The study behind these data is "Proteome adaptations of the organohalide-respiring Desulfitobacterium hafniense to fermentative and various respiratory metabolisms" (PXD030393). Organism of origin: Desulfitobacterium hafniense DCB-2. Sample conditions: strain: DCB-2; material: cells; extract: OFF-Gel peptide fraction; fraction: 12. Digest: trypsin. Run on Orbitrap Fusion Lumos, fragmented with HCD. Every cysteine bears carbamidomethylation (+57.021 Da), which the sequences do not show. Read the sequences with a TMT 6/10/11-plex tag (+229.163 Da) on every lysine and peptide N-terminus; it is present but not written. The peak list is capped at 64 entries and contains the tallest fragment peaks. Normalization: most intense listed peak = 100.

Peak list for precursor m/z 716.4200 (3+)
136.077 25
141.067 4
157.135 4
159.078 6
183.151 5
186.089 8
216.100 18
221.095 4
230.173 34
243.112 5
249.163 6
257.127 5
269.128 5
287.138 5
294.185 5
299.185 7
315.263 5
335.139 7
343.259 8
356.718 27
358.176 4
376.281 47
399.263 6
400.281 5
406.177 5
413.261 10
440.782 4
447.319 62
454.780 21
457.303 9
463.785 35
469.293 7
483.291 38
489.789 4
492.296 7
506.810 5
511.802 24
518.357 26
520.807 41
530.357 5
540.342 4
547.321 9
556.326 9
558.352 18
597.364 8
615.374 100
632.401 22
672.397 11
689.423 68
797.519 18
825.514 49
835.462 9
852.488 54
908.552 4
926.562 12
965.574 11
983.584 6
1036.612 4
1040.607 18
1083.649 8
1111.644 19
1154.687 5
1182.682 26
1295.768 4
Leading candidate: IGGTGPLTGGAAIYGNAAK - 0.99
Mods: only the fixed ones
Calculated mass: 2146.2152 Da
Mass error: +10.7 ppm
Share of listed intensity explained: 77%
Backbone bonds with an ion: 17 of 18
Protein: Extracellular ligand-binding receptor (Dhaf_4926, B8G0I4)
Order taken from the database: P6-L7
Assigned peaks: 136.08 (immonium Y) | 141.07 (internal GT-H2O) | 159.08 (internal GT) | 186.09 (internal NA) | 216.10 (internal GGT) | 221.10 (internal YG) | 230.17 (cleaved tag) | 243.11 (internal GNA) | 257.13 (internal NAA) | 287.14 (internal TGGA) | 315.26 (a1) | 335.14 (internal YGN) | 343.26 (b1) | 376.28 (y1) | 400.28 (b2) | 406.18 (internal YGNA) | 447.32 (y2) | 457.30 (b3) | 483.29 (y7++) | 518.36 (y3) | 530.36 (a4) | 540.34 (b4-H2O) | 558.35 (b4) | 597.36 (b5-H2O) | 615.37 (b5) | 632.40 (y4) | 672.40 (y5-NH3) | 689.42 (y5) | 797.52 (a7) | 825.51 (b7) | 835.46 (y6-NH3) | 852.49 (y6) | 908.55 (b8-H2O) | 926.56 (b8) | 965.57 (y7) | 983.58 (b9) | 1036.61 (y8) | 1040.61 (b10) | 1083.65 (a11) | 1111.64 (b11) | 1154.69 (a12) | 1182.68 (b12) | 1295.77 (b13)